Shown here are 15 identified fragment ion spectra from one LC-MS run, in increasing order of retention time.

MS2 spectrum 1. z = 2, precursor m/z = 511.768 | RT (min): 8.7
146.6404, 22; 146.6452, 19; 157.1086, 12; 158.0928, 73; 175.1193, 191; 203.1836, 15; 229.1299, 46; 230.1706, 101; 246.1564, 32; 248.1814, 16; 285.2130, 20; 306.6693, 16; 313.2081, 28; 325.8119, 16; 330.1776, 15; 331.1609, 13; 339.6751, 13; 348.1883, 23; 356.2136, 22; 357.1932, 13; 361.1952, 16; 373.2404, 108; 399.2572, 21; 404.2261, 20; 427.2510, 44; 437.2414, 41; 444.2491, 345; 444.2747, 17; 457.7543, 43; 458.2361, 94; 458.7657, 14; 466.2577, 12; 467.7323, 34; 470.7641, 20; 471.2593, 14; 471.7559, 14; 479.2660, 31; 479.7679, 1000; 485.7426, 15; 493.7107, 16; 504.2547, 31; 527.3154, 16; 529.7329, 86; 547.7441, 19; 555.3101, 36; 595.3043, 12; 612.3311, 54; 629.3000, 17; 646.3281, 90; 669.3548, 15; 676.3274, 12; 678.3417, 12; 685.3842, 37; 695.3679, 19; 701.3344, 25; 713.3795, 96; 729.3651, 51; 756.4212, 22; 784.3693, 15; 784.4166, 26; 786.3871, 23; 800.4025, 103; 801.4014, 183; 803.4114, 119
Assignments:
- y1 +R, 175.1193
- y2 +A, 246.1564
- y4 +GT, 404.2261
- y6 +NQ, 646.3281
- b4, 676.3274
- y1-H2O, 157.1086
- y1-NH3, 158.0928
- y2-NH3, 229.1299
- y3-NH3, 330.1776
- y6-NH3, 629.3000
- b2-CH4SO, 427.2510
- b3-CH4SO, 555.3101
- b4-CH4SO, 612.3311
- b5-CH4SO, 713.3795
- b6-CH4SO, 784.4166
- precursor-CH4SO^2, 479.7679
- intact tag, 230.1706
Proposed peptide: [TMT6plex]-M[Oxidation]NQGTAR
Confidence in the match: highly likely, 90%

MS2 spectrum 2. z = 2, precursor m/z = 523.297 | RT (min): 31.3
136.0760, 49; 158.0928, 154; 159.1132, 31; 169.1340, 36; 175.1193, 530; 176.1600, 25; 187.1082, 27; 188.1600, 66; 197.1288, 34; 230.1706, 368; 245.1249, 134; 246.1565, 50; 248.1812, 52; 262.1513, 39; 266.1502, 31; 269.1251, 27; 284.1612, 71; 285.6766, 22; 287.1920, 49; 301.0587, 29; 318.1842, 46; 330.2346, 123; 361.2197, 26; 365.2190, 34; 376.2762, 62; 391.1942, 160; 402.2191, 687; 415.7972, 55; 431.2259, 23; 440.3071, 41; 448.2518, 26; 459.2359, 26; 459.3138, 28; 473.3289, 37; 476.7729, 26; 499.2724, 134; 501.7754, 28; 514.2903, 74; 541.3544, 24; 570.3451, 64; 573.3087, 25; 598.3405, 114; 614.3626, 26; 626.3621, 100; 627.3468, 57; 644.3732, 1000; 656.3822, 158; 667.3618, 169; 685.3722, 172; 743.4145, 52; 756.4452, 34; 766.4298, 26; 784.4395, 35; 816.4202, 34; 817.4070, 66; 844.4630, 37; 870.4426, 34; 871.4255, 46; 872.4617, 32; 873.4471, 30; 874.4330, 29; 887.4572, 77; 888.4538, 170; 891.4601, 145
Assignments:
- y1 +R, 175.1193
- y2 +S, 262.1513
- y3 +V, 361.2197
- y4 +S, 448.2518
- y6 +PV, 644.3732
- b1 +[TMT6plex]-G, 287.1920
- b2 +D, 402.2191
- b3 +P, 499.2724
- b4 +V, 598.3405
- b5 +S, 685.3722
- b6 +V, 784.4395
- y1-NH3, 158.0928
- y2-NH3, 245.1249
- y4-NH3, 431.2259
- y6-H2O, 626.3621
- y6-NH3, 627.3468
- b5-H2O, 667.3618
- b6-H2O, 766.4298
- a4, 570.3451
- a6, 756.4452
- precursor-H2O^2, 514.2903
- int VS-CO, 159.1132
- int PV-CO, 169.1340
- int VS, 187.1082
- int PV, 197.1288
- int PVS-H2O, 266.1502
- int PVS, 284.1612
- intact tag, 230.1706
Proposed peptide: [TMT6plex]-GDPVSVSR
Confidence in the match: almost certain, 99%

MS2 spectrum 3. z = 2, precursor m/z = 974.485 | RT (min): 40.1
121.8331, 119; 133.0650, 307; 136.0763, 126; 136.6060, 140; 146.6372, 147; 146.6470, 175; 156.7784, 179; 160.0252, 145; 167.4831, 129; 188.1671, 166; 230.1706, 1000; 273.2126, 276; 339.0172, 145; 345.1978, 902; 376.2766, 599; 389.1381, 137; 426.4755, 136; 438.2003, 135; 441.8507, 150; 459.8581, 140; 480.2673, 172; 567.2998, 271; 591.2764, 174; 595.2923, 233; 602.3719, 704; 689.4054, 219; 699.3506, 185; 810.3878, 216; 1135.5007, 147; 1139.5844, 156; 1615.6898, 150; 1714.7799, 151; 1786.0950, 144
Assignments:
- y1 +K[TMT6plex], 376.2766
- y3 +PE, 602.3719
- y4 +S, 689.4054
- b1 +[TMT6plex]-D, 345.1978
- b3 +YS, 595.2923
- b5 +SQ, 810.3878
- a2, 480.2673
- a3, 567.2998
- imm Y, 136.0763
- intact tag, 230.1706
Proposed peptide: [TMT6plex]-DYSSQSSTSSSPEK[TMT6plex]
Confidence in the match: highly likely, 90%

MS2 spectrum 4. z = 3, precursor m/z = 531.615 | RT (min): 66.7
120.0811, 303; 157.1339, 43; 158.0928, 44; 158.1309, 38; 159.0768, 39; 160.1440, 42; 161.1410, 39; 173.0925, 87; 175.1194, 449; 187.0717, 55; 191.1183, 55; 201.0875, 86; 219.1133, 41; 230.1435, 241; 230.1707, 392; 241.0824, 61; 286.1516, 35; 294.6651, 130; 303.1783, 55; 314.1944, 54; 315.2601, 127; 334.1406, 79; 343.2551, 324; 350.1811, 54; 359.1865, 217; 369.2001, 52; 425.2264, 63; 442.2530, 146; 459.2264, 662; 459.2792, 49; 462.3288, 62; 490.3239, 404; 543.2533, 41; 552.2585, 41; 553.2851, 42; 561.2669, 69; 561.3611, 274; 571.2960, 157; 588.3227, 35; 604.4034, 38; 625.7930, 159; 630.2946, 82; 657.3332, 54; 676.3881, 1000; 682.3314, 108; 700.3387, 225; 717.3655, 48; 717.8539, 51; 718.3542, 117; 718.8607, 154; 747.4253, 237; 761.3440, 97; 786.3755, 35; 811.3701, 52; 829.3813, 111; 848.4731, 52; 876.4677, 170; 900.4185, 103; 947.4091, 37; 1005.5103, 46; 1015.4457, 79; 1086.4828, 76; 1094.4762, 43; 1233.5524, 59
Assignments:
- y1 +R, 175.1194
- y3 +QR, 459.2792
- y3^2, 230.1435
- y4 +E, 588.3227
- y4^2, 294.6651
- y5 +E, 717.3655
- y5^2, 359.1865
- y7^2 +AE, 459.2264
- y9^2 +AD, 552.2585
- y10^2 +F, 625.7930
- b1 +[TMT6plex]-L, 343.2551
- b2 +F, 490.3239
- b3 +A, 561.3611
- b4 +D, 676.3881
- b5 +A, 747.4253
- b6 +E, 876.4677
- b7 +E, 1005.5103
- y1-NH3, 158.0928
- y2-NH3, 314.1944
- y3-NH3, 442.2530
- y4-NH3, 571.2960
- y4-NH3^2, 286.1516
- y5-NH3, 700.3387
- y5-H2O^2, 350.1811
- y6-NH3, 829.3813
- y7-NH3, 900.4185
- y8-NH3, 1015.4457
- y9-NH3, 1086.4828
- y9-H2O^2, 543.2533
- y10-NH3, 1233.5524
- a1, 315.2601
- a2, 462.3288
- a6, 848.4731
- int AD-CO, 159.0768
- int AE-CO, 173.0925
- int AD, 187.0717
- int FA-CO, 191.1183
- int AE, 201.0875
- int FA, 219.1133
- int FAD, 334.1406
- imm F, 120.0811
- intact tag, 230.1707
Proposed peptide: [TMT6plex]-LFADAEEEQRR
Confidence in the match: almost certain, 99%

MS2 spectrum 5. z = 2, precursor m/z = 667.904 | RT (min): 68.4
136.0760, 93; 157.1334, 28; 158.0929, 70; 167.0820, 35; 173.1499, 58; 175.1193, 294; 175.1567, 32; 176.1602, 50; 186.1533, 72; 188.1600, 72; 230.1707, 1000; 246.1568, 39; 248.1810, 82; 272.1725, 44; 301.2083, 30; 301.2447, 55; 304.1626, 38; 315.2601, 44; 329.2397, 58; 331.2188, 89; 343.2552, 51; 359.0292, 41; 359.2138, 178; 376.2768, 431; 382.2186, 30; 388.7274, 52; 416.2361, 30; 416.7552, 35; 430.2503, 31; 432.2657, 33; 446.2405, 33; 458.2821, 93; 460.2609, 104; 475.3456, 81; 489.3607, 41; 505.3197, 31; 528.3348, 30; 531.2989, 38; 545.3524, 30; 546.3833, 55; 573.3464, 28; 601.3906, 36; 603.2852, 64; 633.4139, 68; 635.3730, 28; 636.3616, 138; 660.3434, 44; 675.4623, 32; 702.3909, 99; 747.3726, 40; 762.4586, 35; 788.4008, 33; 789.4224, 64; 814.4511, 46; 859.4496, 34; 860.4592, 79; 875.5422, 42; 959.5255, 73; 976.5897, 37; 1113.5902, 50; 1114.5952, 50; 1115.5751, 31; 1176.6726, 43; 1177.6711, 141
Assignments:
- y1 +K[TMT6plex], 376.2768
- y2 +V, 475.3456
- y3 +A, 546.3833
- y4 +S, 633.4139
- y5 +E, 762.4586
- y6 +L, 875.5422
- y7 +T, 976.5897
- b1 +[TMT6plex]-E, 359.2138
- b2 +T, 460.2609
- b3 +L, 573.3464
- b4 +E, 702.3909
- b5 +S, 789.4224
- b6 +A, 860.4592
- b7 +V, 959.5255
- a1, 331.2188
- a2, 432.2657
- a3, 545.3524
- intact tag, 230.1707
Proposed peptide: [TMT6plex]-ETLESAVK[TMT6plex]
Confidence in the match: almost certain, 99%
Another precursor seems to contribute: [TMT6plex]-ETAESVLK[TMT6plex] (2+), giving y2 489.3607, b3 531.2989, b4 660.3434, y4 675.4623, b5 747.3726

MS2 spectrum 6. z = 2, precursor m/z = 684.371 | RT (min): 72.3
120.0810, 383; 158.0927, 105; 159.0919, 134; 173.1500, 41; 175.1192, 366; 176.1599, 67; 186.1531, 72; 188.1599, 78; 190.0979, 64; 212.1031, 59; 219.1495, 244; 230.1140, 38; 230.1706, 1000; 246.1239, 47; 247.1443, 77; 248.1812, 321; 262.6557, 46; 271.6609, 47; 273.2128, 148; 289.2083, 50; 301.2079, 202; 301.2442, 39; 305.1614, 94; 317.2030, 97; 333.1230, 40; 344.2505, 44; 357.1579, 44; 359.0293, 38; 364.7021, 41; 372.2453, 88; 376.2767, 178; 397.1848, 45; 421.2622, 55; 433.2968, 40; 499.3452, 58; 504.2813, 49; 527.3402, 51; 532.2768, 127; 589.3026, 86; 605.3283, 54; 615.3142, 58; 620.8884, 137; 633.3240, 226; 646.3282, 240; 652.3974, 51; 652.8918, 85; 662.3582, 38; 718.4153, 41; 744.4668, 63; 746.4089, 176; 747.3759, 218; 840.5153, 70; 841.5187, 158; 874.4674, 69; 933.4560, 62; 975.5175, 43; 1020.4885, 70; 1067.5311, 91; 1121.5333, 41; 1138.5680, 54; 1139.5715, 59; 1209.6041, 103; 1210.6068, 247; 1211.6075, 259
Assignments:
- y1 +R, 175.1192
- y9, 1067.5311
- b1 +[TMT6plex]-A, 301.2079
- b2 +A, 372.2453
- b3 +C[Carbamidomethyl], 532.2768
- b4 +T, 633.3240
- b5 +I, 746.4089
- b6 +Q, 874.4674
- b7 +T, 975.5175
- y1-NH3, 158.0927
- y2-NH3, 305.1614
- b4-H2O, 615.3142
- a1, 273.2128
- a2, 344.2505
- a3, 504.2813
- a4, 605.3283
- a5, 718.4153
- int AC[Carbamidomethyl]T, 333.1230
- imm F, 120.0810
- intact tag, 230.1706
Proposed peptide: [TMT6plex]-AAC[Carbamidomethyl]TIQTAFR
Confidence in the match: almost certain, 99%

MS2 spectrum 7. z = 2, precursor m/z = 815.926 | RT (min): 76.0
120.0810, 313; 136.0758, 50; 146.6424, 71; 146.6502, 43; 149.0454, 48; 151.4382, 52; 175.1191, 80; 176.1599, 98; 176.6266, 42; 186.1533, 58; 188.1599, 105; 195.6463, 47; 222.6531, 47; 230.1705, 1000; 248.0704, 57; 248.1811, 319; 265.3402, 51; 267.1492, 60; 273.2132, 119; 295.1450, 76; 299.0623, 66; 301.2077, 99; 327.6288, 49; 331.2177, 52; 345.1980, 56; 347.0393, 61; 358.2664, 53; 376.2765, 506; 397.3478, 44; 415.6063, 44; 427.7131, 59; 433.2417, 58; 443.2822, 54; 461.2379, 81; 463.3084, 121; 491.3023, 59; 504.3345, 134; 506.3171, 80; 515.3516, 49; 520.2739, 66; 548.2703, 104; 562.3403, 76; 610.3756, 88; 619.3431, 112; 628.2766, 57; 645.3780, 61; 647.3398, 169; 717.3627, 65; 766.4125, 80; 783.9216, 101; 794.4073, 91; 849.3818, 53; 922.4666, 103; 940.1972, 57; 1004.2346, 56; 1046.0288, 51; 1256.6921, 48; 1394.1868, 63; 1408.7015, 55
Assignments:
- y1 +K[TMT6plex], 376.2765
- y2 +D, 491.3023
- y3 +A, 562.3403
- b1 +[TMT6plex]-A, 301.2077
- b2 +C[Carbamidomethyl], 461.2379
- b3 +S, 548.2703
- b4 +V, 647.3398
- b5 +F, 794.4073
- b6 +Q, 922.4666
- y1-H2O, 358.2664
- y4-CH4SO, 645.3780
- a1, 273.2132
- a2, 433.2417
- a3, 520.2739
- a4, 619.3431
- a5, 766.4125
- precursor-CH4SO^2, 783.9216
- imm F, 120.0810
- intact tag, 230.1705
Proposed peptide: [TMT6plex]-AC[Carbamidomethyl]SVFQM[Oxidation]ADK[TMT6plex]
Confidence in the match: almost certain, 99%

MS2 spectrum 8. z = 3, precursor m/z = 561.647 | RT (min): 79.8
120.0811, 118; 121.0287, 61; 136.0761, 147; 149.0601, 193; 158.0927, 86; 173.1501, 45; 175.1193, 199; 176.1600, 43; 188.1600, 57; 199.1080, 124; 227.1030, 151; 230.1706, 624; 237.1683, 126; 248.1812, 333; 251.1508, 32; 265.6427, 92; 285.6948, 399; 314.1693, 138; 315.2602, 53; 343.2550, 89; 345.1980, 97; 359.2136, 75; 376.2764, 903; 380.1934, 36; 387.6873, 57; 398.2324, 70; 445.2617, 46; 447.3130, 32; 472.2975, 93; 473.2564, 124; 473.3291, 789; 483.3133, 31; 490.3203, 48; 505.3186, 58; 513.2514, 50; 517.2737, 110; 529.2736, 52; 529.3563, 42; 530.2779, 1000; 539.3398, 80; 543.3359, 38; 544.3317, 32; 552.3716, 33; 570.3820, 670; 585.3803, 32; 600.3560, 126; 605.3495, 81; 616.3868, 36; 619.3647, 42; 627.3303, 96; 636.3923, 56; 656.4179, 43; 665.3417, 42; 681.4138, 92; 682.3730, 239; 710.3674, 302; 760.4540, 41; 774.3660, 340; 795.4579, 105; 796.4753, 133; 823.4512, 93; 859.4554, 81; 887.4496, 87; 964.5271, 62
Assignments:
- y1 +K[TMT6plex], 376.2764
- y2 +P, 473.3291
- y2^2, 237.1683
- y3 +P, 570.3820
- y3^2, 285.6948
- y5 +PE, 796.4753
- b1 +[TMT6plex]-D, 345.1980
- b2 +Q, 473.2564
- b3 +G, 530.2779
- b4 +P, 627.3303
- b5 +M[Oxidation], 774.3660
- b6 +L, 887.4496
- y3-H2O, 552.3716
- y4-H2O, 681.4138
- b3-NH3, 513.2514
- b5-CH4SO, 710.3674
- b6-CH4SO, 823.4512
- a2, 445.2617
- a6, 859.4554
- int PE-CO, 199.1080
- int PE, 227.1030
- intact tag, 230.1706
Proposed peptide: [TMT6plex]-DQGPM[Oxidation]LPEPPK[TMT6plex]
Confidence in the match: almost certain, 99%

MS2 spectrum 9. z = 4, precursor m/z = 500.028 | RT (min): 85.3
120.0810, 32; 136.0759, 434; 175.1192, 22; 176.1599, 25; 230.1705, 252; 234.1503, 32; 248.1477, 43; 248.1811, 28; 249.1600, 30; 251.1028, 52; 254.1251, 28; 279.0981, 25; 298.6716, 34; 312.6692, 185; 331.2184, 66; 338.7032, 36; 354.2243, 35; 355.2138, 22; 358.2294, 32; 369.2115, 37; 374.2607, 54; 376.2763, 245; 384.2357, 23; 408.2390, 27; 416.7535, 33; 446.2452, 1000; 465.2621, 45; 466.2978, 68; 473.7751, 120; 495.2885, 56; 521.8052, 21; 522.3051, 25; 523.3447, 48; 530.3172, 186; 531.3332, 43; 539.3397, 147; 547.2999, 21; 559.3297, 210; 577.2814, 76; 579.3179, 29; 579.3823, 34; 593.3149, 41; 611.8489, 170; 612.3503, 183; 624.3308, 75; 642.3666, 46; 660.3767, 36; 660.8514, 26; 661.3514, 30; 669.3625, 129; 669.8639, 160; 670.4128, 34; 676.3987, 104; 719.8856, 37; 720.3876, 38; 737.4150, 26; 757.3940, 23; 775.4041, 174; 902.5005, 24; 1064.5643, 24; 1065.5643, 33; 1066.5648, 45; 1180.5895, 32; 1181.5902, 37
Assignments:
- y1 +K[TMT6plex], 376.2763
- y2 +Y, 539.3397
- y3 +H, 676.3987
- y3^2, 338.7032
- y4^2 +R, 416.7535
- y5^2 +N, 473.7751
- y6^2 +L, 530.3172
- y7^2 +Y, 611.8489
- y7^3, 408.2390
- y8^2 +D, 669.3625
- y9^2 +T, 719.8856
- b1 +[TMT6plex]-T, 331.2184
- b2 +D, 446.2452
- b3 +L, 559.3297
- b4 +T, 660.3767
- b5 +D, 775.4041
- b9^2, 661.3514
- y5-NH3^2, 465.2621
- y6-NH3^2, 521.8052
- y8-NH3^2, 660.8514
- b4-H2O, 642.3666
- b5-H2O, 757.3940
- a3, 531.3332
- int DY-CO, 251.1028
- int DY, 279.0981
- int LNR, 384.2357
- int YLNR, 547.2999
- imm Y, 136.0759
- intact tag, 230.1705
- y6-NH3^2 13C, 522.3051
- y7^2 13C, 612.3503
- y8^2 13C, 669.8639
- y9^2 13C, 720.3876
Proposed peptide: [TMT6plex]-TDLTDYLNRHYK[TMT6plex]
Confidence in the match: almost certain, 99%

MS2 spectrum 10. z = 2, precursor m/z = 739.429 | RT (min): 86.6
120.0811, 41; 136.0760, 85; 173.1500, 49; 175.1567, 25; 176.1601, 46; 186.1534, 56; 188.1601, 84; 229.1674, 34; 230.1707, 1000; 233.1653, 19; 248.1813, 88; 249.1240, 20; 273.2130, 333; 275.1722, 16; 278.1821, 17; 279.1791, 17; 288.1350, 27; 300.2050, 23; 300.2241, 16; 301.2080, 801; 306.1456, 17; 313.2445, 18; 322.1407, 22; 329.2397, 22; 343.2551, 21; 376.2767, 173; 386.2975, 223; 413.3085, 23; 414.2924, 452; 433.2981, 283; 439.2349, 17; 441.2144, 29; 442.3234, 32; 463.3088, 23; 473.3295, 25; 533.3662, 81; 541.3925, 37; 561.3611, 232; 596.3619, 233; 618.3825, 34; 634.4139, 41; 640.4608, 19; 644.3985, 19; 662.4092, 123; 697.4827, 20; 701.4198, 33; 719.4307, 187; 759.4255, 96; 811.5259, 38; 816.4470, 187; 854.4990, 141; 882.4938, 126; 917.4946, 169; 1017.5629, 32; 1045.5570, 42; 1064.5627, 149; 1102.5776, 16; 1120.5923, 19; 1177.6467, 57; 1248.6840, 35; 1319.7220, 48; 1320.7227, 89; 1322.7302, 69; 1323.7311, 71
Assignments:
- y1 +K[TMT6plex], 376.2767
- y2 +G, 433.2981
- y3 +Y, 596.3619
- y4 +Y, 759.4255
- y5 +G, 816.4470
- y6 +T, 917.4946
- y7 +F, 1064.5627
- y8 +I, 1177.6467
- b1 +[TMT6plex]-A, 301.2080
- b2 +I, 414.2924
- b3 +F, 561.3611
- b4 +T, 662.4092
- b5 +G, 719.4307
- b6 +Y, 882.4938
- b7 +Y, 1045.5570
- b8 +G, 1102.5776
- b4-H2O, 644.3985
- b5-H2O, 701.4198
- a1, 273.2130
- a2, 386.2975
- a3, 533.3662
- a4, 634.4139
- a6, 854.4990
- a7, 1017.5629
- int FT, 249.1240
- int FTG-H2O, 288.1350
- int FTG, 306.1456
- int TGY, 322.1407
- imm F, 120.0811
- imm Y, 136.0760
- intact tag, 230.1707
Proposed peptide: [TMT6plex]-AIFTGYYGK[TMT6plex]
Confidence in the match: almost certain, 99%
Another precursor seems to contribute: [TMT6plex]-VIVVGNPANTNC[Carbamidomethyl]LTASK[TMT6plex] (3+), giving b2 442.3234, y2 463.3088, b3 541.3925, b4 640.4608, b5 697.4827, b6 811.5259

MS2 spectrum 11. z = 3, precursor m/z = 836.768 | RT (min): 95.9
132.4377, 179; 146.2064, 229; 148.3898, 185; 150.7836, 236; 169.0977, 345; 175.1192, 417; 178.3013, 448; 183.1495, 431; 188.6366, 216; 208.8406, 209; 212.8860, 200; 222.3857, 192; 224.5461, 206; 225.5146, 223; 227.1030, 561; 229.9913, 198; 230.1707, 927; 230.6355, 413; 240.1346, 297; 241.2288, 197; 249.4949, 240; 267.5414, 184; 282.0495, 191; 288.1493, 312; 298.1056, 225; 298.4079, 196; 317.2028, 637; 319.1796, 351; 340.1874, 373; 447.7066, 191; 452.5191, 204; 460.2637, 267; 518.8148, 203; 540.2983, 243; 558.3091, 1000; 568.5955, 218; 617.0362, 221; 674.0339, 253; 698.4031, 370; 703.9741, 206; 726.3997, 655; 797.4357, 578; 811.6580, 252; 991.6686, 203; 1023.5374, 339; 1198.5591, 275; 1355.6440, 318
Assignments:
- y1 +R, 175.1192
- y3 +RE, 460.2637
- y3^2, 230.6355
- y4^2 +D, 288.1493
- b1 +[TMT6plex]-S, 317.2028
- b4 +PGS, 558.3091
- b6 +PA, 726.3997
- b7 +A, 797.4357
- b9 +PE, 1023.5374
- y11-NH3, 1355.6440
- b4-H2O, 540.2983
- a6, 698.4031
- int PAA, 240.1346
- int PEL, 340.1874
- intact tag, 230.1707
Proposed peptide: [TMT6plex]-SPGSPAAPELPIETELDDRER
Confidence in the match: highly likely, 90%

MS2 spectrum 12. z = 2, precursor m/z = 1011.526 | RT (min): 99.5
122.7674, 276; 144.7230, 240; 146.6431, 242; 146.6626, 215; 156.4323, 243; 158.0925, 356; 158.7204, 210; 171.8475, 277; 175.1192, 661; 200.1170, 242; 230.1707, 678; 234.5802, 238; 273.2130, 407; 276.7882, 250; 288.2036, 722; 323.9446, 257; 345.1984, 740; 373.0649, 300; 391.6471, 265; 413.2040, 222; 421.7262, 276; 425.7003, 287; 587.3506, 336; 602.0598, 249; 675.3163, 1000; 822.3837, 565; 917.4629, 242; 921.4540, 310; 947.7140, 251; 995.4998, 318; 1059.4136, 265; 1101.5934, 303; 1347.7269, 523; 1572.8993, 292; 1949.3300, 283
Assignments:
- y1 +R, 175.1192
- y2 +L, 288.2036
- y5 +LGE, 587.3506
- y10, 1101.5934
- y12 +FV, 1347.7269
- b1 +[TMT6plex]-D, 345.1984
- b4 +QSD, 675.3163
- b5 +F, 822.3837
- b6 +V, 921.4540
- y1-NH3, 158.0925
- intact tag, 230.1707
Proposed peptide: [TMT6plex]-DQSDFVGQTVELGELR
Confidence in the match: highly likely, 90%

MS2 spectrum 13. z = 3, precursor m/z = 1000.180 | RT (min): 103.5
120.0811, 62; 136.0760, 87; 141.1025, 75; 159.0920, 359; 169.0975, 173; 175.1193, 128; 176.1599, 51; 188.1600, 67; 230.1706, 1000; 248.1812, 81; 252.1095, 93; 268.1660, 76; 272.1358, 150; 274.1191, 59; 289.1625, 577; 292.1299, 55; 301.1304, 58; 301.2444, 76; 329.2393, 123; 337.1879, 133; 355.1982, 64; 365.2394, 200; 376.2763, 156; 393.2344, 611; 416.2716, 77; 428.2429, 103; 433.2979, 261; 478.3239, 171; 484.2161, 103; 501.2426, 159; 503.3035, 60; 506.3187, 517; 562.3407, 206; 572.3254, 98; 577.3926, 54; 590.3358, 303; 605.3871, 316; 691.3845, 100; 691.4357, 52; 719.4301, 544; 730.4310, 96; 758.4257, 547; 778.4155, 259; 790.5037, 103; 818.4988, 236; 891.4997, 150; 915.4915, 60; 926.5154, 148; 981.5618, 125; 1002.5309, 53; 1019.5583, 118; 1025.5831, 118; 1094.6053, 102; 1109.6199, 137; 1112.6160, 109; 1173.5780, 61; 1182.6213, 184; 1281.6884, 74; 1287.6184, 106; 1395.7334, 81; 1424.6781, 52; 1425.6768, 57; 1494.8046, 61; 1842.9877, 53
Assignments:
- y1 +R, 175.1193
- y2 +N, 289.1625
- y4 +PD, 501.2426
- y8, 915.4915
- y10 +EE, 1173.5780
- y11 +N, 1287.6184
- y12 +H, 1424.6781
- b1 +[TMT6plex]-V, 329.2393
- b2 +S, 416.2716
- b3 +S, 503.3035
- b4 +S, 590.3358
- b6 +PA, 758.4257
- b8 +PA, 926.5154
- b9 +V, 1025.5831
- b10 +S, 1112.6160
- y2-NH3, 272.1358
- y4-NH3, 484.2161
- b4-H2O, 572.3254
- b10-H2O, 1094.6053
- a1, 301.2444
- a4, 562.3407
- a6, 730.4310
- int PAV, 268.1660
- int PAPA, 337.1879
- int PAVS, 355.1982
- imm Y, 136.0760
- imm W, 159.0920
- intact tag, 230.1706
- y12 13C, 1425.6768
Proposed peptide: [TMT6plex]-VSSSPAPAVSWLYHNEEVTTIPDNR
Confidence in the match: almost certain, 99%

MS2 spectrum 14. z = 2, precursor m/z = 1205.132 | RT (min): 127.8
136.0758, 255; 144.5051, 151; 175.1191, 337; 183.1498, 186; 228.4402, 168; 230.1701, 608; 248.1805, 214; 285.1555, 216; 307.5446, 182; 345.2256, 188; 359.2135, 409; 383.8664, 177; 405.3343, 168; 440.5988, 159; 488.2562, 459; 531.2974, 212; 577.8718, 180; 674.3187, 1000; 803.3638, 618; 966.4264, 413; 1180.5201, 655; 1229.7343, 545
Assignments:
- y1 +R, 175.1191
- y3 +LG, 345.2256
- y12, 1229.7343
- b1 +[TMT6plex]-E, 359.2135
- b2 +E, 488.2562
- b4 +AD, 674.3187
- b5 +E, 803.3638
- b6 +Y, 966.4264
- b8 +VD, 1180.5201
- a3, 531.2974
- int LNG, 285.1555
- imm Y, 136.0758
- intact tag, 230.1701
Proposed peptide: [TMT6plex]-EEADEYVDIGALNGIFVLGR
Confidence in the match: highly likely, 90%

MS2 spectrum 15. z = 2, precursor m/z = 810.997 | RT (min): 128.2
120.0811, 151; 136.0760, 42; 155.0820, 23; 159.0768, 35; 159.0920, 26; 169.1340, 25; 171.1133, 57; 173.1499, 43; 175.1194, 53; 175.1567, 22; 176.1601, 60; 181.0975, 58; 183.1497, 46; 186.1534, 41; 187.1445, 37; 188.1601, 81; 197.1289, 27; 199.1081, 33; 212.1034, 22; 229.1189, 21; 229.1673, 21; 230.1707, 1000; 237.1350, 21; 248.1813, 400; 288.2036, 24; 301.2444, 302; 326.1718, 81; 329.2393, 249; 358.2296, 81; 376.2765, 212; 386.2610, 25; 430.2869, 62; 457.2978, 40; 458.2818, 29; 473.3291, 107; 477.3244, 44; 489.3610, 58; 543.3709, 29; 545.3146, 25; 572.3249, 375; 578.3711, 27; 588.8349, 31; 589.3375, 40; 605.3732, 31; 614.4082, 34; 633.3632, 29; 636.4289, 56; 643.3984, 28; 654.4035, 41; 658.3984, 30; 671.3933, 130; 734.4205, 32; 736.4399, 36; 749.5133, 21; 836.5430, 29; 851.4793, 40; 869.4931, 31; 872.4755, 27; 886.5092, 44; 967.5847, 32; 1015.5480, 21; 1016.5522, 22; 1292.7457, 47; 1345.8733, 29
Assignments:
- y1 +K[TMT6plex], 376.2765
- y2 +L, 489.3610
- y3 +F, 636.4289
- y4 +L, 749.5133
- y5 +S, 836.5430
- y6 +M, 967.5847
- y9 +PLD, 1292.7457
- b1 +[TMT6plex]-V, 329.2393
- b4 +PLD, 654.4035
- b6 +MS, 872.4755
- a1, 301.2444
- int PLD, 326.1718
- imm F, 120.0811
- intact tag, 230.1707
Proposed peptide: [TMT6plex]-VPLDMSLFLK[TMT6plex]
Confidence in the match: almost certain, 99%
Another precursor seems to contribute: [TMT6plex]-VESLLDELAFVR (2+), giving y1 175.1194, b2 458.2818, b3 545.3146, y5 605.3732, b4 658.3984, y6 734.4205, b6 886.5092, b7 1015.5480

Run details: Origin (species): Mus musculus. Mouse model of Parkinson disease expressing A53T alpha-synuclein was compared with the same model carrying a mild mitochondrial protein import clogger (Ant1 mutant). Detergent-insoluble fractions of spinal cord were analysed by TMT proteomics to find co-aggregating mitochondrial proteins. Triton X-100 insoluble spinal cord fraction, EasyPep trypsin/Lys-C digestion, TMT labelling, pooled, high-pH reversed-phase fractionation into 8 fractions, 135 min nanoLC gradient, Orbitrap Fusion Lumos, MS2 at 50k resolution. The peptides result from digestion with trypsin. The instrument was Orbitrap Fusion Lumos.